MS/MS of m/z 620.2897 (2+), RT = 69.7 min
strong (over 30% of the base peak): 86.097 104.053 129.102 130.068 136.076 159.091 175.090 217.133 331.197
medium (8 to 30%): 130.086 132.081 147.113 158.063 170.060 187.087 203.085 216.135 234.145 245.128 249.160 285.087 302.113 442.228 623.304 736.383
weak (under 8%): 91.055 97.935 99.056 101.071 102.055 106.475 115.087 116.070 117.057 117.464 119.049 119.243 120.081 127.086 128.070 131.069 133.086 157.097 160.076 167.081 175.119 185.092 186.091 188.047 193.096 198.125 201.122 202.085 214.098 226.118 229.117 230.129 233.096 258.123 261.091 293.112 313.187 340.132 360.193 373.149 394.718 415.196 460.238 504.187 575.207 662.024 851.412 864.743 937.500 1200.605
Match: MAWDIYEPSK
Est. probability: 0.99
Mods: none
Error: +0.6 ppm
Explained intensity: 67%
Bond coverage: 8 of 9
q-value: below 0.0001
From protein: Shikimate kinase (aroK, A0A0B6AKD1)
Organism: Priestia megaterium
Observed mass: 1238.565 Da
Identified fragments: 147.113: y1 +K | 234.145: y2 +S | 331.197: y3 +P | 460.238: y4 +E | 623.304: y5 +Y | 736.383: y6 +I | 851.412: y7 +D | 203.085: b2 +MA | 504.187: b4 +WD | 129.102: y1-H2O | 130.086: y1-NH3 | 216.135: y2-H2O | 313.187: y3-H2O | 442.228: y4-H2O | 175.090: a2 | 157.097: PS-CO internal | 167.081: PS-H2O internal | 185.092: PS internal | 201.122: DI-CO internal | 229.117: DI internal | 230.129: AW-CO internal | 258.123: AW internal | 293.112: YE internal | 302.113: WD internal | 373.149: AWD internal | 415.196: WDI internal | 86.097: immonium L/I | 102.055: immonium E | 104.053: immonium M | 136.076: immonium Y | 159.091: immonium W

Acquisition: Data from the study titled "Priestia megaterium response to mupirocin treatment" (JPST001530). The sample originates from Priestia megaterium NBRC 15308 = ATCC 14581. Recorded for this sample: strain: NBRC 15308 (ATCC 14581). The proteins underwent trypsin digestion. The peptides were measured on Q Exactive.